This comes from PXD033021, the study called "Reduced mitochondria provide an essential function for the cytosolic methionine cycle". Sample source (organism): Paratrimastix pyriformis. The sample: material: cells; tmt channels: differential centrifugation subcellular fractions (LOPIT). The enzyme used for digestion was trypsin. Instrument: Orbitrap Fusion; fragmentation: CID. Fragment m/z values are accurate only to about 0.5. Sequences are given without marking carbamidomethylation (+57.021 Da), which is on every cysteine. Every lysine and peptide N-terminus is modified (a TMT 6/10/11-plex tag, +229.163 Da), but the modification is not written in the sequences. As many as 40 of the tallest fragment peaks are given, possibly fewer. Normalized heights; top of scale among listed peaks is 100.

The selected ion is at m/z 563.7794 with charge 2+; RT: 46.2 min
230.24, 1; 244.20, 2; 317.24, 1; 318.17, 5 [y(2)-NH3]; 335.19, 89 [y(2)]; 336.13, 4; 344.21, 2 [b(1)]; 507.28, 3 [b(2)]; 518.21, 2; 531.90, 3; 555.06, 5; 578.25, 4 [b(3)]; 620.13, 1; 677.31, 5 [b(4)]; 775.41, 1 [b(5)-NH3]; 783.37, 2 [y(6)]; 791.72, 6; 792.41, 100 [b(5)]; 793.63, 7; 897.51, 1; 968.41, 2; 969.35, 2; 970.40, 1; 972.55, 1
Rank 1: NYAVDCR
Match confidence: 0.99
Elemental formula: C44[13C]4H76N13[15N]O15S; Calculated mass: 1125.5440 Da; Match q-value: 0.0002; Source protein: Phosphatidylserine synthase (PAPYR_789, A0ABQ8UYB4); Organism: Paratrimastix pyriformis